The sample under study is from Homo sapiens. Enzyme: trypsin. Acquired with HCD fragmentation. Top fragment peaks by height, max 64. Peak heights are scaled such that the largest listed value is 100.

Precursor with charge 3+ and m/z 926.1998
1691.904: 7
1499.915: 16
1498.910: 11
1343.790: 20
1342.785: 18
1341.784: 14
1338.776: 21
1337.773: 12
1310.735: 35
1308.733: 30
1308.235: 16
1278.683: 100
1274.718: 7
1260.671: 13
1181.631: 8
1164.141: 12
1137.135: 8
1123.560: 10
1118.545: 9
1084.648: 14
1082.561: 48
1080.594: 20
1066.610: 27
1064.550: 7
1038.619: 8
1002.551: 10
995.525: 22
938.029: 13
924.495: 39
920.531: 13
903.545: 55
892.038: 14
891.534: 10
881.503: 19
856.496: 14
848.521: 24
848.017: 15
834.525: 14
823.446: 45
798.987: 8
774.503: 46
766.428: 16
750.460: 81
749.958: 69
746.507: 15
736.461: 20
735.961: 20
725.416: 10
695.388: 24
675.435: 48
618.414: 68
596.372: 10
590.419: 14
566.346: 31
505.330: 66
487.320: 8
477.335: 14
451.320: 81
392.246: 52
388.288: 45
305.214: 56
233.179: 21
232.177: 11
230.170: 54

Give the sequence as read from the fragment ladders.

Since the precursor at m/z 926.1998 has charge 3+, its neutral mass is 2775.578 Da.

The y series is read from the C-terminus and starts from water plus a proton (19.018):
y1 451.320: +432.302 = K(+304.21)
y2 566.346: +115.026 = D
y3 695.388: +129.042 = E
y4 766.428: +71.040 = A
y5 823.446: +57.018 = G
y6 924.495: +101.049 = T
y7 995.525: +71.030 = A
y8 1082.561: +87.036 = S
y9 1181.631: +99.070 = V
y10 1278.683: +97.052 = P
What remains between the final y ion and the whole peptide (MH+)? 1497.90 = an open gap

b-ion ladder, read starting at the N-terminus, from a single proton (1.007):
b1 392.246: +391.239 = S with the terminal +304.21
b2 505.330: +113.084 = L/I
b3 618.414: +113.084 = L/I
b4 675.435: +57.021 = G
b5 774.503: +99.068 = V
b6 903.545: +129.042 = E
b7 1066.610: +163.065 = Y
b8 1498.910: +432.300 = K(+304.21)

Record: peptide [TMTpro]-SLIGVEYK[TMTpro]PVSATGAEDK[TMTpro], matched; mass 2775.584 Da, calculated. The mass differences alone cannot distinguish L from I.

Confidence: very high
Explained peaks:
- cleaved tag, 305.214
- b1, 392.246
- y1, 451.320
- a2, 477.335
- b2-H2O, 487.320
- b2, 505.330
- y2, 566.346
- a3, 590.419
- int YK[TMTpro], 596.372
- b3, 618.414
- b4, 675.435
- y3, 695.388
- int EYK[TMTpro], 725.416
- a5, 746.507
- b8^2, 749.958
- b8^2 M+1, 750.460
- y4, 766.428
- b5, 774.503
- y5, 823.446
- b10^2, 848.017
- b10^2 M+1, 848.521
- b11^2, 891.534
- b11^2 M+1, 892.038
- b6, 903.545
- precursor-NH3^3, 920.531
- y6, 924.495
- y7, 995.525
- a7, 1038.619
- y8-H2O, 1064.550
- b7, 1066.610
- y8, 1082.561
- y9, 1181.631
- y10-H2O, 1260.671
- y10, 1278.683
- b8, 1498.910
- b8 M+1, 1499.915